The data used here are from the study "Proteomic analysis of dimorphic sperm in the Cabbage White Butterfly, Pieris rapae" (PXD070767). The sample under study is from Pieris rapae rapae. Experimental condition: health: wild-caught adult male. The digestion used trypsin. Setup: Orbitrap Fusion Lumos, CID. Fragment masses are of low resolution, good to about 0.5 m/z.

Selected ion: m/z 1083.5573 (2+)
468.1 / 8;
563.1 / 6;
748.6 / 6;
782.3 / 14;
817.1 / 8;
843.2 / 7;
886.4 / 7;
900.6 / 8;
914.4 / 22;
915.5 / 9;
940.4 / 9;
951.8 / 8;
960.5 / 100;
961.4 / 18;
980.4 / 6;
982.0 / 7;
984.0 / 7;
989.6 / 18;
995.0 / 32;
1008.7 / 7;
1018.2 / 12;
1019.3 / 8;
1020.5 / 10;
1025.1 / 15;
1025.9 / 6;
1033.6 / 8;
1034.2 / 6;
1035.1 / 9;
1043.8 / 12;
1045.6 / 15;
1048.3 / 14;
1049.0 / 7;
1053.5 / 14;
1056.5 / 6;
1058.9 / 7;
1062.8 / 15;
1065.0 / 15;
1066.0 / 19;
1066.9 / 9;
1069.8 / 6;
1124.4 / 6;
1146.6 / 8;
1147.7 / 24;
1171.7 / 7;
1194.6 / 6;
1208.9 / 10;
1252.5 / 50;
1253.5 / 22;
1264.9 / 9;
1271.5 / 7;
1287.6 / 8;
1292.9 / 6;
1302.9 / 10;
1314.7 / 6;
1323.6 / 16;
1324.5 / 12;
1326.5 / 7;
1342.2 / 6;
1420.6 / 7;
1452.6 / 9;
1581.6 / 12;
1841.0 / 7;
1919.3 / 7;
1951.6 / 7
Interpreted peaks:
  782.3 y(8)
  1252.5 y(12)
  1323.6 y(13)
  1452.6 y(14)
  960.5 y(18)^2
  1034.2 y(19)^2
  843.2 b(7)
  914.4 b(8)
  1124.4 b(10)
  1271.5 b(11)
  1025.1 y(19)-H2O^2
  886.4 a(8)
  915.5 b(8) isotope
  1324.5 y(13) isotope
Leading candidate: VFPELQEAPLFIAGESYAGK (90%)
Mods: none
Chemical formula: C102H152N22O30
Mass error: -2.0 ppm
Matched intensity: 36%
Backbone bonds with an ion: 8 of 19
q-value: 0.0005
Protein match: Carboxypeptidase (A0A220K8I1)
Neutral mass: 2165.100 Da
Residues the ladder does not order: P3-Q6, P9-L10, A13-K20